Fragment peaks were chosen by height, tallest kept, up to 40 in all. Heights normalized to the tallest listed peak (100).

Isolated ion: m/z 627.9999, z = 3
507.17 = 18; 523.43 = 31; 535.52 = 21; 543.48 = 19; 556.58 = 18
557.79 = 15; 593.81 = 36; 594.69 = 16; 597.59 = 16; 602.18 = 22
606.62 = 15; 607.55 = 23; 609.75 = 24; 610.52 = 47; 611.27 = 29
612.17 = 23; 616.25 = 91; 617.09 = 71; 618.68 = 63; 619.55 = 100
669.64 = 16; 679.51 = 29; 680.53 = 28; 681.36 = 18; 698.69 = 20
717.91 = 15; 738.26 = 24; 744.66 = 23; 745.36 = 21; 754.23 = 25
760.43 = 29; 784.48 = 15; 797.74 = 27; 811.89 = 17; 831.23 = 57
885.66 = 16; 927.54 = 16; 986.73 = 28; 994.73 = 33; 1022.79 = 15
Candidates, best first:
1. QTIAGNVLVGSYGVFSNR: possible, 60%
2. something unlisted: possible, 40%
Measured neutral mass: 1880.978 Da
Labelled peaks:
507.17 = 18 ?; 523.43 = 31 y4; 535.52 = 21 ?; 543.48 = 19 y10²⁺; 556.58 = 18 ?
557.79 = 15 ?; 593.81 = 36 b12-H2O²⁺; 594.69 = 16 ?; 597.59 = 16 ?; 602.18 = 22 ?
606.62 = 15 ?; 607.55 = 23 ?; 609.75 = 24 ?; 610.52 = 47 ?; 611.27 = 29 ?
612.17 = 23 ?; 616.25 = 91 ?; 617.09 = 71 ?; 618.68 = 63 ?; 619.55 = 100 ?
669.64 = 16 ?; 679.51 = 29 y6; 680.53 = 28 ?; 681.36 = 18 ?; 698.69 = 20 ?
717.91 = 15 ?; 738.26 = 24 ?; 744.66 = 23 ?; 745.36 = 21 ?; 754.23 = 25 b15²⁺
760.43 = 29 ?; 784.48 = 15 ?; 797.74 = 27 b16²⁺ or b8; 811.89 = 17 ?; 831.23 = 57 ?
885.66 = 16 ?; 927.54 = 16 ?; 986.73 = 28 y9; 994.73 = 33 ?; 1022.79 = 15 ?

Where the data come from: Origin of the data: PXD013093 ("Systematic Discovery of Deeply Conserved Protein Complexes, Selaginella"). The biological material was derived from Selaginella moellendorffii. The sample: run type: fraction series; material: green tissue; extract: native protein extract, size exclusion chromatography; fraction: SEC fraction 30. Proteolytic enzyme: trypsin. Acquisition instrument: Orbitrap Fusion Lumos. Low-resolution MS/MS; allow 0.5 m/z on fragment masses.